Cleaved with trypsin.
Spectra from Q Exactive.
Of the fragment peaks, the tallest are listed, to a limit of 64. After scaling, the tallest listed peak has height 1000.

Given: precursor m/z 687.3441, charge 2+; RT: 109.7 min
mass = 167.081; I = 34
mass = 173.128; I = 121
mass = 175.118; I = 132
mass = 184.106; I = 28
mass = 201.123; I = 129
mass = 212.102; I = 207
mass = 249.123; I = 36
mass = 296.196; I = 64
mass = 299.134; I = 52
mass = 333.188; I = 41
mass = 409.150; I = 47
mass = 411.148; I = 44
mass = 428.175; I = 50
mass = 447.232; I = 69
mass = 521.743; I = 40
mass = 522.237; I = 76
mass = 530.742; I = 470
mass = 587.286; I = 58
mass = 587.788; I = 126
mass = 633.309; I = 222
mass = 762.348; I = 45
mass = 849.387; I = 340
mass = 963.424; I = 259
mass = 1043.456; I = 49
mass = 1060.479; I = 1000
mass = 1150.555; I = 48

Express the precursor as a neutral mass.
1372.674 Da = 2 × (m/z − 1.00728).

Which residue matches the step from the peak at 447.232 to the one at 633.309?
Gap of 186.077 observed, consistent with residue mass 186.079 for tryptophan (W).

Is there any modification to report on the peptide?
None.

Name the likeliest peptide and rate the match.
LSLPNSEWNSAR
Probability: 0.99

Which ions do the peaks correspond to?
  173.128 a2
  175.118 y1
  184.106 internal-PN-CO
  201.123 b2
  212.102 internal-PN
  296.196 b3-H2O
  299.134 internal-PNS
  333.188 y3
  428.175 internal-PNSE
  447.232 y4
  521.743 y9-H2O 2+
  530.742 y9 2+
  587.286 y10 2+
  633.309 y5
  762.348 y6
  849.387 y7
  963.424 y8
  1043.456 y9-NH3
  1060.479 y9

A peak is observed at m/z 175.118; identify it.
mz=175.118; ion=y1; description=the last residue (R), charge 1+

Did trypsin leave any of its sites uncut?
No missed sites.